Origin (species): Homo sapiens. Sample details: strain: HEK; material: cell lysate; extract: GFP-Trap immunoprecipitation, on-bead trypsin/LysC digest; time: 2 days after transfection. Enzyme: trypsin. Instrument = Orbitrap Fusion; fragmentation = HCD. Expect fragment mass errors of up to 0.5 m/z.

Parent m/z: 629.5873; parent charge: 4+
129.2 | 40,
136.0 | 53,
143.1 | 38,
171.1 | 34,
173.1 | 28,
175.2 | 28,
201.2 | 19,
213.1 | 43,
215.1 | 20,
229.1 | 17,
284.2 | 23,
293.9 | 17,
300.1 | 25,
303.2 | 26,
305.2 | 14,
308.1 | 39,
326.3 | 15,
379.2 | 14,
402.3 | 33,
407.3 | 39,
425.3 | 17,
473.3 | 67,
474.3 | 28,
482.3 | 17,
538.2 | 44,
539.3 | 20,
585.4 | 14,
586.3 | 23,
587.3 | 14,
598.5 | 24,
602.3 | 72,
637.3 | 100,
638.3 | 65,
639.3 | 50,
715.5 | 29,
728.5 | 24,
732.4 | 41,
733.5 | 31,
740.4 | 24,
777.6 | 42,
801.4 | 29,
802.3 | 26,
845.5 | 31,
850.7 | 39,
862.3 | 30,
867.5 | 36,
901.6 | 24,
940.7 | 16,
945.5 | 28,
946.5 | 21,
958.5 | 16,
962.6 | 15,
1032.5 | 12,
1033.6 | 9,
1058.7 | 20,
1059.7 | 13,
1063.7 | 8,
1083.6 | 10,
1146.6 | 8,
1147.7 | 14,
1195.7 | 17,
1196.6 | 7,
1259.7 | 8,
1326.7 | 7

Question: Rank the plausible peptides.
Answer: GLHVMVPDIVQMHIETLEAVQR
Posterior probability: 99%
Other candidates: none close

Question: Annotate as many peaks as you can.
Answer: [(143.1, "a2"), (171.1, "b2"), (175.2, "y1"), (303.2, "y2"), (308.1, "b3"), (379.2, "a4"), (402.3, "y3"), (407.3, "b4"), (425.3, "b8++"), (473.3, "y4"), (474.3, "y4 iso1"), (538.2, "b5"), (539.3, "b5 iso1"), (585.4, "y5-NH3"), (586.3, "b11-H2O++"), (598.5, "y10++"), (602.3, "y5"), (637.3, "b6"), (715.5, "y6"), (777.6, "y13++"), (850.7, "b15++"), (945.5, "y8"), (946.5, "y8 iso1"), (962.6, "b9"), (1058.7, "y9"), (1059.7, "y9 iso1"), (1195.7, "y10"), (1196.6, "y10 iso1"), (1326.7, "y11")]

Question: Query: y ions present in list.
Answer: y1, y2, y3, y4, y5, y6, y8, y9, y10, y11 and y13.

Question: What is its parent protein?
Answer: Myotubularin-related protein 5 (SBF1, O95248), residues 851 to 872.

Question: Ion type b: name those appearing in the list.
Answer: b2, b3, b4, b5, b6, b8, b9 and b15.

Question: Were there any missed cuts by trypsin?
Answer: No missed cleavages.